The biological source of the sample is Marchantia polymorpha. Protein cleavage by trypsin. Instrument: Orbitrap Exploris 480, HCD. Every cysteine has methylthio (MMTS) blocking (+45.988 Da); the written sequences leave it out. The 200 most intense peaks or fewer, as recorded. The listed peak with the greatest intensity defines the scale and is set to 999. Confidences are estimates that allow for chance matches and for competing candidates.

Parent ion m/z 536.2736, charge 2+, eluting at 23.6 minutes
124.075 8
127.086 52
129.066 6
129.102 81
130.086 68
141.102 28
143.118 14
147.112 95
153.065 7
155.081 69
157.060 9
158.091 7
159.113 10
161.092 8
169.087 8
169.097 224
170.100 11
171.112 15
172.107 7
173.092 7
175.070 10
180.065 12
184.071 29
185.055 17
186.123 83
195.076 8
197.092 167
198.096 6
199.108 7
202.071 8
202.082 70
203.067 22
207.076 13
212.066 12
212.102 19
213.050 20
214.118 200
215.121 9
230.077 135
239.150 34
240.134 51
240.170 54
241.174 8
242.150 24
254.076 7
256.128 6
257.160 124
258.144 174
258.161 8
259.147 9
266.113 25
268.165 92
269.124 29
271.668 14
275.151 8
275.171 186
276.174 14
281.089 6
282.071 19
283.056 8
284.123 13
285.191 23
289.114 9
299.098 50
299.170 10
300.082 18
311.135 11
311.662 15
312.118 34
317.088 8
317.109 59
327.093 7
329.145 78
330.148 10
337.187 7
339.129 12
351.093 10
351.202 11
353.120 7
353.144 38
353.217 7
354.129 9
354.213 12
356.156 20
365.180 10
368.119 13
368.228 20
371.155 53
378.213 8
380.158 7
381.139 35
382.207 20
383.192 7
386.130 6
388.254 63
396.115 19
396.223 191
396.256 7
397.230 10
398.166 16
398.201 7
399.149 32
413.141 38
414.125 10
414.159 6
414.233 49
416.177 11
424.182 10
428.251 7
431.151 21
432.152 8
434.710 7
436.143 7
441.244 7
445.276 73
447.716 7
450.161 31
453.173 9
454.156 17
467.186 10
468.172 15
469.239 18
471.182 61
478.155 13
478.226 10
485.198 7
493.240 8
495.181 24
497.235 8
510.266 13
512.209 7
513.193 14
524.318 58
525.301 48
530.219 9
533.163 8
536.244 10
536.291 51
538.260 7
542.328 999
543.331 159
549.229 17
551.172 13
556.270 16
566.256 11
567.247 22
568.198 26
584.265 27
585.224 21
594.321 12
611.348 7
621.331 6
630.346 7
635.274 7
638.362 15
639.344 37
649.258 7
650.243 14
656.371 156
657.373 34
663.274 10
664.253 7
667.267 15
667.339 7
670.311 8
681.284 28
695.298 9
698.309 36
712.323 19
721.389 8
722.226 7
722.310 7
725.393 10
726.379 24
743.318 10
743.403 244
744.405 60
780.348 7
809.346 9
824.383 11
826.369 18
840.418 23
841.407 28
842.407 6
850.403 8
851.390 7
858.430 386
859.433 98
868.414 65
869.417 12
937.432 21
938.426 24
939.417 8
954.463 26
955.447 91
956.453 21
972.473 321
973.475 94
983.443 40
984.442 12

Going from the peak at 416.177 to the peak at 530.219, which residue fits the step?
The two peaks differ by 114.042; this matches asparagine (N), residue mass 114.043.

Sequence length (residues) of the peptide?
Number of residues: 10.

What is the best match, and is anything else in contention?
VNDSNPGIQK (firm)

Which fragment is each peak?
127.086: int. PG-CO | 129.102: y(1)-H2O | 130.086: y(1)-NH3 | 143.118: int. GI-CO | 147.112: y(1) | 155.081: int. PG | 171.112: int. GI | 175.070: int. DS-CO | 184.071: int. SN-H2O | 185.055: int. DS-H2O | 186.123: a(2) | 197.092: b(2)-NH3 | 198.096: b(2)-NH3 iso1 | 202.082: int. SN | 203.067: int. DS | 212.102: int. NP | 214.118: b(2) | 215.121: b(2) iso1 | 230.077: int. ND | 242.150: int. IQ | 257.160: y(2)-H2O | 258.144: y(2)-NH3 | 258.161: y(2)-H2O iso1 | 259.147: y(2)-NH3 iso1 | 268.165: int. PGI | 269.124: int. NPG | 271.668: y(5)++ | 275.171: y(2) | 276.174: y(2) iso1 | 299.098: int. NDS-H2O | 299.170: int. GIQ | 311.135: b(3)-H2O | 312.118: b(3)-NH3 | 317.109: int. NDS | 329.145: b(3) | 330.148: b(3) iso1 | 356.156: int. SNPG | 382.207: int. NPGI | 388.254: y(3) | 396.223: int. PGIQ | 397.230: int. PGIQ iso1 | 398.166: b(4)-H2O | 399.149: b(4)-NH3 | 414.159: int. DSNP | 416.177: b(4) | 428.251: y(4)-NH3 | 431.151: int. NDSN | 432.152: int. NDSN iso1 | 445.276: y(4) | 478.226: y(9)-NH3++ | 512.209: b(5)-H2O | 513.193: b(5)-NH3 | 525.301: y(5)-NH3 | 530.219: b(5) | 542.328: y(5) | 543.331: y(5) iso1 | 639.344: y(6)-NH3 | 656.371: y(6) | 657.373: y(6) iso1 | 667.267: b(7)-NH3 | 725.393: y(7)-H2O | 726.379: y(7)-NH3 | 743.403: y(7) | 744.405: y(7) iso1 | 780.348: b(8)-NH3 | 840.418: y(8)-H2O | 841.407: y(8)-NH3 | 842.407: y(8)-NH3 iso1 | 858.430: y(8) | 859.433: y(8) iso1 | 954.463: y(9)-H2O | 955.447: y(9)-NH3 | 956.453: y(9)-NH3 iso1 | 972.473: y(9) | 973.475: y(9) iso1

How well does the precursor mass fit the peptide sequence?
By calculation the m/z is 536.2751, which means an error of -2.8 ppm.